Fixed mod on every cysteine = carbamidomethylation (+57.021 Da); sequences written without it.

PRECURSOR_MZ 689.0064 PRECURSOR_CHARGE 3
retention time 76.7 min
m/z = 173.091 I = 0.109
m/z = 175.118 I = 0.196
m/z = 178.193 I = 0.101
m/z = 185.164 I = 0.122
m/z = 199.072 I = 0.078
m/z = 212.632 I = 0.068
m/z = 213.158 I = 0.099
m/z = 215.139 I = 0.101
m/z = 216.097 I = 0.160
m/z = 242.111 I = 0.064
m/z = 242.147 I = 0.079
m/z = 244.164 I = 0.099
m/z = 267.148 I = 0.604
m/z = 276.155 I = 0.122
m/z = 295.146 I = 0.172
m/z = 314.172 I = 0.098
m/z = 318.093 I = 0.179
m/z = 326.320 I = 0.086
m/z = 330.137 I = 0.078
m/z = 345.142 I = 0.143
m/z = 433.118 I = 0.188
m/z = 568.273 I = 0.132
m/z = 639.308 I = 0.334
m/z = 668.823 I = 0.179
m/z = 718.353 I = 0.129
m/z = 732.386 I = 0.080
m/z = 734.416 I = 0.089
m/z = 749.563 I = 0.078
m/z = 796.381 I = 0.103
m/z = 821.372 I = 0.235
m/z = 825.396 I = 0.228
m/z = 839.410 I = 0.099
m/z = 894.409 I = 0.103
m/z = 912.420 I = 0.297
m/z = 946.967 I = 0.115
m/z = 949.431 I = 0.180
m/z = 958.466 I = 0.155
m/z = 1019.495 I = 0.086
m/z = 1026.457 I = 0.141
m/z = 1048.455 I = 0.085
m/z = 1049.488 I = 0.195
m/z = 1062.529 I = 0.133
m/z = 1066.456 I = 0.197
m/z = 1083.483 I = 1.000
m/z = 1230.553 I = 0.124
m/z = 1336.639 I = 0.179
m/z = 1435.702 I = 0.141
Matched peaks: 276.155 y2 +EK | 1049.488 y8 | 1336.639 y11 +SSI | 668.823 y11(2+) | 1435.702 y12 +V | 718.353 y12(2+) | 839.410 y14(2+) +EI | 946.967 y16(2+) +SQ | 173.091 b2 +AT | 242.111 b3-H2O
Best hit: ATSQEIVSSISQEWKDEK (0.90)
Elemental formula: C88H141N23O34
Mass error: -1.8 ppm
Matched intensity: 17%
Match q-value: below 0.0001
Protein match: Phosphatidylinositol 4-phosphate 5-kinase type-1 beta (PIP5K1B, O14986)
Location: 419-436
Organism: Homo sapiens
Observed mass: 2063.997 Da
Order not shown by the fragments: A1-T2, S3-Q4, E5-I6, S8-I10, S11-D16, E17-K18
Another precursor seems to contribute: FFGNSWAETYR (2+, m/z 689.31): 175.118 y1 | 295.146 b2 | 568.273 y4 | 639.308 y5 | 912.420 y7 | 1026.457 y8 | 1083.483 y9 | 1230.553 y10

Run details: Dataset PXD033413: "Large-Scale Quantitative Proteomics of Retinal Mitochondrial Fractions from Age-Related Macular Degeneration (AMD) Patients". Taxon: Homo sapiens. Sample conditions: material: retinal pigment epithelium, organelle-enriched fraction; clinical group: no AMD (Minnesota Grading System stage 1). Digested with trypsin. Note that the instrument was Orbitrap Fusion Lumos.